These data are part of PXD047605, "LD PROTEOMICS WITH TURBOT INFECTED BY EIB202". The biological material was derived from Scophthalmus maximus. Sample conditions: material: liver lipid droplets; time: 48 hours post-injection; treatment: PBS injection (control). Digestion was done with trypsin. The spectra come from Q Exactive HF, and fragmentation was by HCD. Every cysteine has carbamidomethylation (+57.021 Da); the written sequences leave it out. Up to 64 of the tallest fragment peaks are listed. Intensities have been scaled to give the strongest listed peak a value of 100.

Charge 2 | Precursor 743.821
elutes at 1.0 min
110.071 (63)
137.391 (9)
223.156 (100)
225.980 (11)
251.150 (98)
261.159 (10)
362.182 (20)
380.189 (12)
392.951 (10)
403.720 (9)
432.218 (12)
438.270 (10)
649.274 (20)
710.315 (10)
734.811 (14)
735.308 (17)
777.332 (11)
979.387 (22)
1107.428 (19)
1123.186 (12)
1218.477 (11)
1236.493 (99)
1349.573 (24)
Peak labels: 223.156 [a2], 1236.493 [y13], 251.150 [b2], 110.071 [imm. H], 1349.573 [y14], 979.387 [y11], 649.274 [y8], 362.182 [b3-H2O], 1107.428 [y12], 735.308 [precursor-NH3++], 734.811 [precursor-H2O++], 380.189 [b3], 432.218 [y6], 777.332 [y9], 1218.477 [y13-H2O], 710.315 [b6], 261.159 [y3]
First choice: HIEQSDQGCGGGGGK
Estimated confidence: 99%
Other candidates: none in contention
PTMs: only the fixed ones | Chemical formula: C57H91N21O24S | Monoisotopic mass: 1485.6267 Da | Share of listed intensity explained: 90% | Precursor neutral mass: 1485.627 Da | Residues whose order the peaks leave open: S5-D6, G8-C9, G13-K15